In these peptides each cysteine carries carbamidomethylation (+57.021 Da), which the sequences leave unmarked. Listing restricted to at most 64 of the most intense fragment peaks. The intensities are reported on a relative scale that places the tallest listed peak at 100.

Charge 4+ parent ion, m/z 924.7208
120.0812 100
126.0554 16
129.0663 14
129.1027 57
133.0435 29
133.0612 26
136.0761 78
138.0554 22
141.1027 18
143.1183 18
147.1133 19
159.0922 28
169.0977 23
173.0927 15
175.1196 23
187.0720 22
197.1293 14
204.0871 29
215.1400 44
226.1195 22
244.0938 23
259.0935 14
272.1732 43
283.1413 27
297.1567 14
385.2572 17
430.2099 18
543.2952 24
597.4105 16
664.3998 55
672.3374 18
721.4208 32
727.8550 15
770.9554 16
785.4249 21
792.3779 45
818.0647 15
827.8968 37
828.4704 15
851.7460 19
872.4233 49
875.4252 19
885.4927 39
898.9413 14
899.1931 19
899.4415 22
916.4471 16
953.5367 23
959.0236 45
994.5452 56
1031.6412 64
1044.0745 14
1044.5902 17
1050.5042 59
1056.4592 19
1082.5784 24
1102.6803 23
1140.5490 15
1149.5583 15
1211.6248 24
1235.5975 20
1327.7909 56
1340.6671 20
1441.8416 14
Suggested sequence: EIPANFIYEDEQCVAFNDVNPQAPTHVLVIPR, probability 0.99
Modified residues: only the fixed ones
Formula: C166H251N43O51S
Calculated mass: 3694.8090 Da
Mass error: +12.2 ppm
Share of listed intensity explained: 54%
Protein: Protein kinase c inhibitor (693069, Q5I2D2)
Residues: 27-58
Protein's organism: Bombyx mori
Measured neutral mass: 3694.854 Da
Order taken from the database: E1-F6, Y8-C13, P21-Q22, P24-V27, L28-V29
Annotated peaks:
120.0812 100 F immonium
126.0554 16 unassigned
129.0663 14 unassigned
129.1027 57 unassigned
133.0435 29 C(cam) immonium
133.0612 26 unassigned
136.0761 78 Y immonium
138.0554 22 unassigned
141.1027 18 int PA-CO
143.1183 18 unassigned
147.1133 19 unassigned
159.0922 28 unassigned
169.0977 23 int PA
173.0927 15 unassigned
175.1196 23 y(1)
187.0720 22 unassigned
197.1293 14 unassigned
204.0871 29 unassigned
215.1400 44 a(2)
226.1195 22 int PQ
244.0938 23 unassigned
259.0935 14 unassigned
272.1732 43 y(2)
283.1413 27 int PAN
297.1567 14 int PQA
385.2572 17 y(3)
430.2099 18 int PANF
543.2952 24 int PANFI
597.4105 16 y(5)
664.3998 55 y(12)++
672.3374 18 b(6)
721.4208 32 y(13)++
727.8550 15 unassigned
770.9554 16 y(14)++
785.4249 21 b(7)
792.3779 45 unassigned
818.0647 15 unassigned
827.8968 37 unassigned
828.4704 15 y(15)++
851.7460 19 unassigned
872.4233 49 unassigned
875.4252 19 unassigned
885.4927 39 y(16)++
898.9413 14 unassigned
899.1931 19 unassigned
899.4415 22 unassigned
916.4471 16 unassigned
953.5367 23 unassigned
959.0236 45 y(17)++
994.5452 56 y(18)++
1031.6412 64 y(9)
1044.0745 14 y(19)++
1044.5902 17 unassigned
1050.5042 59 unassigned
1056.4592 19 unassigned
1082.5784 24 unassigned
1102.6803 23 y(10)
1140.5490 15 unassigned
1149.5583 15 unassigned
1211.6248 24 unassigned
1235.5975 20 unassigned
1327.7909 56 y(12)
1340.6671 20 unassigned
1441.8416 14 y(13)

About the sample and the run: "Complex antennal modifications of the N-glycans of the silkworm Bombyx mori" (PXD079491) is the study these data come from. The sample was obtained from Bombyx mori. Silkworm proteins, HILIC-enriched and trypsin-digested in solution (or gel bands in-gel digested), run on an Ultimate 3000 nano-HPLC with PepMap precolumn and a Q Exactive HF by LC-MS/MS. Recorded for this sample: extract: HILIC glycopeptide enrichment, trypsin in-solution digest. Peptides were generated by digestion with trypsin. Recorded with HCD fragmentation (instrument: Q Exactive HF).